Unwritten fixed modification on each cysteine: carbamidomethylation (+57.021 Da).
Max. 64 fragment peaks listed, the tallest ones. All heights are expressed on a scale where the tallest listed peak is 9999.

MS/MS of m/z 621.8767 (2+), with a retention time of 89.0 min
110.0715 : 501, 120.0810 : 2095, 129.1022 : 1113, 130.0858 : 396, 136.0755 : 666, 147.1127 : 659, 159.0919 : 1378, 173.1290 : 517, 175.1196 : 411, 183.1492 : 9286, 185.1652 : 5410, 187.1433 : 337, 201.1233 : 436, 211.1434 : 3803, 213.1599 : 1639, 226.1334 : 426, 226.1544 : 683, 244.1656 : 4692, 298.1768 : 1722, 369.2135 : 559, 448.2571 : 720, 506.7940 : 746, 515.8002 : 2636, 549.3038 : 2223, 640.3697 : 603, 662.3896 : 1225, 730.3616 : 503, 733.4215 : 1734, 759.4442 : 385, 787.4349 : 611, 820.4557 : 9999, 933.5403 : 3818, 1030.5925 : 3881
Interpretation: VLPLSAITGFPK, 99%
Precursor mass error: +0.4 ppm
Cleavages seen: 9 of 11
Protein match: Probable 6-phosphogluconolactonase (LOC101263711, A0A3Q7GW64)
Neutral mass: 1241.739 Da
Residues whose order the peaks leave open: V1-L2, G9-F10
Annotation:
120.08,F immonium
129.10,y1-H2O
130.09,y1-NH3
147.11,y1
173.13,internal-LS-CO
183.15,internal-LP-CO
185.17,a2
201.12,internal-LS
211.14,internal-LP
213.16,b2
226.15,y2-H2O
244.17,y2
298.18,internal-PLS
369.21,internal-PLSA
448.26,y4
506.79,y10-H2O++
515.80,y10++
549.30,y5
662.39,y6
733.42,y7
820.46,y8
933.54,y9
1030.59,y10

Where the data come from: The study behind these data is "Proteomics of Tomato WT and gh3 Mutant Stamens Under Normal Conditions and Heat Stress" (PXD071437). The sample was prepared from Solanum lycopersicum. Recorded for this sample: strain: Micro-Tom; material: stamens from 10 mm floral buds. Peptides were generated by digestion with trypsin. Instrument: Q Exactive.